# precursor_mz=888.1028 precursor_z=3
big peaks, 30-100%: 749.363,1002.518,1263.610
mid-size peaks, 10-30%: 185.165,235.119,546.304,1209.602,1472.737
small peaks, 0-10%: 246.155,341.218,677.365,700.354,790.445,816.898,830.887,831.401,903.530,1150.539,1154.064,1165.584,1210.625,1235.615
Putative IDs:
- GQAERFDAFAGLPHYPFPGGQMLR (about even, 60%)
Measured neutral mass: 2661.287 Da
Fragment matches: y9+ (1002.518), y10+ +Y (1165.584), y12++ +PH (700.354), b11+ (1150.539), b12+ +L (1263.610), b14++ +PH (749.363), b15++ +Y (830.887), b23-H2O++ (1235.615), int. PH (235.119)

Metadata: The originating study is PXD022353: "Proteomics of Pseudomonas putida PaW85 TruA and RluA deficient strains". The sample is from Pseudomonas putida KT2440. Sample conditions: strain: PaW85 (KT2440 isogenic); material: whole cells; genotype: rluA deletion; medium: M9 glucose + casamino acids; time: mid-log phase. Protein digestion was performed with trypsin. Instrument | LTQ Orbitrap XL.